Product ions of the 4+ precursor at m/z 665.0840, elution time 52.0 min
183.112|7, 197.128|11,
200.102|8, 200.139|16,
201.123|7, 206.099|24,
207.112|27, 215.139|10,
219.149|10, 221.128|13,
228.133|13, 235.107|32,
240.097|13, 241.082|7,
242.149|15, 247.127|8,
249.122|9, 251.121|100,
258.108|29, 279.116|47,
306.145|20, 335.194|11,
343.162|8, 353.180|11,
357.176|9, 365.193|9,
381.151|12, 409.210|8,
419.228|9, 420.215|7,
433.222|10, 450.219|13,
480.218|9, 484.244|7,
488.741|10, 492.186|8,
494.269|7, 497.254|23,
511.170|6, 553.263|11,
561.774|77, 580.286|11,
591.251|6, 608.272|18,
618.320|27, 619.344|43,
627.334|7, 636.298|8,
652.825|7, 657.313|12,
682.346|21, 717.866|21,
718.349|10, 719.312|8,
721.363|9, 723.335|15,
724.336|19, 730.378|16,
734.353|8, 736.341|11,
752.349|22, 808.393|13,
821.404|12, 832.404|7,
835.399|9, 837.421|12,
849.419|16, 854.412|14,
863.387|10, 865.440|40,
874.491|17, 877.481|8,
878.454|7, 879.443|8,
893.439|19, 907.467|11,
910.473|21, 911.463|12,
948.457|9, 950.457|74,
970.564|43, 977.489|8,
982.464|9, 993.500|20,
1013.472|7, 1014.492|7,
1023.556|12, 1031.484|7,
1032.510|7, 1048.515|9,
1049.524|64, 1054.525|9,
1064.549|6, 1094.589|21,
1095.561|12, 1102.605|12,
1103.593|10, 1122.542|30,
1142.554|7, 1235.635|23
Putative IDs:
- KLHDEEIQELQAQIQDQHVQID	near certain, 99%
Modifications: none | Elemental formula: C113H181N33O41 | Cleavages seen: 12 of 21 | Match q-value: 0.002 | Precursor neutral mass: 2656.307 Da | Peptide ends: one end was not made by the enzyme
Assignments:
b9(2+) 561.774
b7 865.440
b9 1122.542
b10(2+) 618.320
b10 1235.635
b8(2+) 497.254
b6 752.349
b12(2+) 717.866
b11(2+) 682.346
b8 993.500
y7 854.412
int DQH 381.151
y9 1095.561
b9-NH3(2+) 553.263
b8-NH3(2+) 488.741
b7(2+) 433.222
y3-H2O 357.176
y6-H2O 721.363
int QHV 365.193
y8 982.464
int DQHV 480.218
y2 247.127
b6-H2O 734.353
b4 494.269

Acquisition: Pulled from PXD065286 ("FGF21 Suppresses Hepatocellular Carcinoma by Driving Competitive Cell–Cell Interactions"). The sample was sourced from Canis lupus familiaris. The sample: strain: MDCK; material: cells; genotype: FLAG-tagged ASK1 stable expression with tetracycline-inducible Scrib shRNA; extract: biotin switch, anti-FLAG immunoprecipitation of ASK1, trypsin digest. The proteins underwent trypsin digestion. Instrument used: Q Exactive.